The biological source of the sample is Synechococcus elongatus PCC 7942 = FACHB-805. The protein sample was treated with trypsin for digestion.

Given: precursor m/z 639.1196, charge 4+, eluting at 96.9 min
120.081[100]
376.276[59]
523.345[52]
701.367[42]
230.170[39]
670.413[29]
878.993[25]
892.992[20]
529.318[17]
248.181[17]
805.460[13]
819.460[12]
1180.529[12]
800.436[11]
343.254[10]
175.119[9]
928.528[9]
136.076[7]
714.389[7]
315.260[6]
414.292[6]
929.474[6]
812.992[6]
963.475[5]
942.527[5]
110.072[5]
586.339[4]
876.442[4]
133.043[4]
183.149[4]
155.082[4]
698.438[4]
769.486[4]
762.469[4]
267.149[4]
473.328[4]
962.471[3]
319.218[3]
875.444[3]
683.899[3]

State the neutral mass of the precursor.
2552.449 Da = 4 × (m/z − 1.00728).

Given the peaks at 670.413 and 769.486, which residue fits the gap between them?
The match is valine (V): gap 99.073, residue mass 99.068.

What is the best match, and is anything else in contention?
[+229.1629]-LADGDVETQLRPLFVFFK[+229.1629]
Probability correct: 99%
Competing matches: none close

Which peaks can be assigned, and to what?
{"376.276": "y1", "523.345": "y2", "670.413": "y3", "769.486": "y4", "698.438": "y9^2", "762.469": "y10^2", "812.992": "y11^2", "343.254": "b1", "414.292": "b2", "529.318": "b3", "586.339": "b4", "701.367": "b5", "800.436": "b6", "929.474": "b7", "714.389": "b11^2", "819.460": "b13^2", "892.992": "b14^2", "942.527": "b15^2", "315.260": "a1", "120.081": "Imm-F", "230.170": "tag ion"}